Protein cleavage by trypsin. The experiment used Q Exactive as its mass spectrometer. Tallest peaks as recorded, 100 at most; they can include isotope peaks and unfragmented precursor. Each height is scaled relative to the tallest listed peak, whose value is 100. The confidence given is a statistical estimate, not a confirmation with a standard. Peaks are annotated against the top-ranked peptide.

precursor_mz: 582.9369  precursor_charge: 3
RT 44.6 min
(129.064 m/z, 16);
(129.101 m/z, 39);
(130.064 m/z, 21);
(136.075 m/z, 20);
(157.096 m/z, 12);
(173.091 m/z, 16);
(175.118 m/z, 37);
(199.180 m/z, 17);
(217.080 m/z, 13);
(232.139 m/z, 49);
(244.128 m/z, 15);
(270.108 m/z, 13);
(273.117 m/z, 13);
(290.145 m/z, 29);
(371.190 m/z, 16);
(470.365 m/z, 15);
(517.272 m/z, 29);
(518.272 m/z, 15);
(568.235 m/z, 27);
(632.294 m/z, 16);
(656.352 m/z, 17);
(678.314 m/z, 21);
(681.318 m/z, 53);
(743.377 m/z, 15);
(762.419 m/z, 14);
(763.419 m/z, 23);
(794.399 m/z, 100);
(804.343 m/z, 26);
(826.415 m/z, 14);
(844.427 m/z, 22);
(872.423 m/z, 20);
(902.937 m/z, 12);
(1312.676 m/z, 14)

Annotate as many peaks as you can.
y1 175.118, y2 232.139, y5 517.272, y5 isotope 518.272, y6 632.294, b5 656.352, b6 743.377, y8 804.343, a7 844.427, b7 872.423

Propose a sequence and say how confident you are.
1) AREWLSEAGDDGVEGR (very high)
Probably mixed in: GASGVLLYDDR (2+), giving b2 129.064, b4 273.117, y2 290.145, y4 568.235, y5 681.318, y6 794.399